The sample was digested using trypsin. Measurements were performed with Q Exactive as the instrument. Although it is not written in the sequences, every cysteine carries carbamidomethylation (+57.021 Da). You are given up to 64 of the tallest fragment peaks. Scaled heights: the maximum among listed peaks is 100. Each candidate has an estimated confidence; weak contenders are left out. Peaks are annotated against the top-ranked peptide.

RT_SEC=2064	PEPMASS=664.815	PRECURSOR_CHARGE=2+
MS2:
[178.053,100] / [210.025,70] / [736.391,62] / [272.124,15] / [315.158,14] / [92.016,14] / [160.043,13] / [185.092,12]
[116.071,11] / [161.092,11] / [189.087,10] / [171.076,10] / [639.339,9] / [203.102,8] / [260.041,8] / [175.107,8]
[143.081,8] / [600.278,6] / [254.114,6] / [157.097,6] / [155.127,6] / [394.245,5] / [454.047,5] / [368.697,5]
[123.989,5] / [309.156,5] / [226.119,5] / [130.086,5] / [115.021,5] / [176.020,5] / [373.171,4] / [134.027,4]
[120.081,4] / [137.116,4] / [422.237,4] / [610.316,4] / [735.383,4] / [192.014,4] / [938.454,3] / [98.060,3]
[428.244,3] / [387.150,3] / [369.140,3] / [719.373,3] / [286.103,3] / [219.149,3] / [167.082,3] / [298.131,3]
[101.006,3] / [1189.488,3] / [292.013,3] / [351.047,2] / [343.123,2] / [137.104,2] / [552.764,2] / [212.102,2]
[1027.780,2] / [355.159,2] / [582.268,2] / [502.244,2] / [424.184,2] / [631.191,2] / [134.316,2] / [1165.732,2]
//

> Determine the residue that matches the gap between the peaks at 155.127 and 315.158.
The distance between the peaks is 160.031, which fits the residue mass of cysteine (C) with carbamidomethylation, 160.031.

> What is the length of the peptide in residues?
Residue count: 12.

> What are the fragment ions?
736.391 [y6+], 272.124 [b3-H2O+], 315.158 [y2+], 161.092 [a2+], 189.087 [b2+], 171.076 [b2-H2O+], 639.339 [y5+], 155.127 [y1+], 368.697 [y6++], 309.156 [int PPN], 373.171 [b4-H2O+], 137.116 [y1-H2O+], 422.237 [int PPNI], 938.454 [y8+], 428.244 [y3+], 719.373 [y6-NH3+], 298.131 [y2-NH3+], 582.268 [int PPNIC], 424.184 [int DPPN]

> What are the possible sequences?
{"STTTSDPPNICK(+8)": "99%"}

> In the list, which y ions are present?
y1, y2, y3, y5, y6 and y8.

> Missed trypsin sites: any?
No site was missed.